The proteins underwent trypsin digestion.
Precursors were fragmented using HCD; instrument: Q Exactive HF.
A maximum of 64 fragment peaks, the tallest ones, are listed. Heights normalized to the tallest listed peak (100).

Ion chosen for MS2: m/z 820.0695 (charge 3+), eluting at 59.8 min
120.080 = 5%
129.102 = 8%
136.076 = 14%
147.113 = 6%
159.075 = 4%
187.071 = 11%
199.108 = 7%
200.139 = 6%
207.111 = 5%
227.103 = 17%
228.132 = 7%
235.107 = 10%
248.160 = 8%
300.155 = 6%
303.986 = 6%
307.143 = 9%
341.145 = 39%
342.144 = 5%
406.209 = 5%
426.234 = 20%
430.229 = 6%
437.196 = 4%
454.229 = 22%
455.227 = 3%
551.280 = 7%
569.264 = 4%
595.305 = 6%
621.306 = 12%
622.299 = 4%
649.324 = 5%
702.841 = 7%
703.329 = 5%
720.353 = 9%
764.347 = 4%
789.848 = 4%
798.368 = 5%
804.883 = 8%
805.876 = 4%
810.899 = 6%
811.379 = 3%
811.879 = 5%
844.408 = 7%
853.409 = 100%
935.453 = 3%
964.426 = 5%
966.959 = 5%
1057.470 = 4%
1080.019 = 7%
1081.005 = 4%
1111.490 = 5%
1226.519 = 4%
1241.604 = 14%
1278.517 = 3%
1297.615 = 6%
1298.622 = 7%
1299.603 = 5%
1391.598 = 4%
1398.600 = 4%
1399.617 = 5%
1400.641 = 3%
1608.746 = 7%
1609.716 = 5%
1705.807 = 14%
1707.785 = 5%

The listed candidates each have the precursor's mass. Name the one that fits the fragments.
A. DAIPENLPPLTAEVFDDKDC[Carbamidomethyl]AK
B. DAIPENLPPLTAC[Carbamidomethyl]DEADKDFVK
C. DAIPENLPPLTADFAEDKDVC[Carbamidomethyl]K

C
Count the b and y ions that match: 12 for A, 12 for B and 17 for C.

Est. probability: 99%
Fragment annotation:
147.113 y1
307.143 y2
406.209 y3
649.324 y5
764.347 y6
964.426 y8
1111.490 y9
1226.519 y10
1398.600 y12
1608.746 y14
804.883 y14++
1705.807 y15
853.409 y15++
966.959 y17++
1080.019 y19++
187.071 b2
300.155 b3
129.102 y1-H2O
844.408 y15-H2O++
159.075 a2
341.145 PEN internal
454.229 IPEN internal
551.280 PENLP internal
595.305 PPLTAD internal
120.080 imm(F)